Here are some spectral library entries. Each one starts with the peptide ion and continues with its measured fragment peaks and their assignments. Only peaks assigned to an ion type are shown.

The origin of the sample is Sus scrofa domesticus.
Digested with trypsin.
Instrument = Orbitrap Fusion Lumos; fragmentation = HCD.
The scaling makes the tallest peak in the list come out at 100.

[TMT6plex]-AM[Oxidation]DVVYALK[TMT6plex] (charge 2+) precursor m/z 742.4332
136.076 = 6 immonium Y
230.170 = 100 tag ion
273.212 = 12 a1
301.207 = 11 b1
376.275 = 38 y1
384.244 = 6 b2-CH4SO
489.359 = 14 y2
499.271 = 43 b3-CH4SO
560.396 = 12 y3
563.269 = 7 b3
598.339 = 20 b4-CH4SO
662.338 = 5 b4
697.407 = 20 b5-CH4SO
710.433 = 16 p-CH4SO²⁺
723.460 = 12 y4
822.526 = 7 y5
860.469 = 17 b6-CH4SO
921.594 = 7 y6
931.507 = 11 b7-CH4SO
1036.620 = 4 y7
1044.589 = 4 b8-CH4SO
Reliability: near certain